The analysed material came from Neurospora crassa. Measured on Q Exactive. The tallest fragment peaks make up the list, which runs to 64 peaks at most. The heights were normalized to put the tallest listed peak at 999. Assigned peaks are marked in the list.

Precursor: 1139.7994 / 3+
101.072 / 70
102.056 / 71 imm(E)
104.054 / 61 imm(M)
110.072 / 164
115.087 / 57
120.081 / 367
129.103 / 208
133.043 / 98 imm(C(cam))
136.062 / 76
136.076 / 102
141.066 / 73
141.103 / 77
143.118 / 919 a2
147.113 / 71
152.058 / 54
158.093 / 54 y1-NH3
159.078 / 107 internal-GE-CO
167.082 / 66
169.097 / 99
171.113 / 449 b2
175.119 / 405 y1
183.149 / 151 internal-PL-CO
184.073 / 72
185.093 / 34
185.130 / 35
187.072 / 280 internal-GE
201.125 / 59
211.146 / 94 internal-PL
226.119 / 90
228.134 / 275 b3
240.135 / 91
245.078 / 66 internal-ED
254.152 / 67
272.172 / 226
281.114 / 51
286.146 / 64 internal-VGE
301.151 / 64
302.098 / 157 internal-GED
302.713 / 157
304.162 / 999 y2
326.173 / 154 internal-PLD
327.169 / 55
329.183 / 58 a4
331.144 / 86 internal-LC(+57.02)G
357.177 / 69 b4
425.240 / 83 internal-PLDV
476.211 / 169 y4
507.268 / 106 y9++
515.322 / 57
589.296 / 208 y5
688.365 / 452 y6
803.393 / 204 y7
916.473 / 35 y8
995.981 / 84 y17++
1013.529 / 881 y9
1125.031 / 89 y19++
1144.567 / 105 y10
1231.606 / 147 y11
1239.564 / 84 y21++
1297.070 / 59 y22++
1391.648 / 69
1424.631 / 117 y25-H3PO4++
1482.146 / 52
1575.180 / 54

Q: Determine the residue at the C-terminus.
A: R, arginine.

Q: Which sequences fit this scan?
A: AVGEDGS(+79.97)EDNDEERLC(+57.02)GLC(+57.02)SMPLDVLGDER (near certain, 99%)

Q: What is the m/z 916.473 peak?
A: Peak at m/z 916.473, assigned y8: the last 8 residues (LDVLGDER), charge 1+.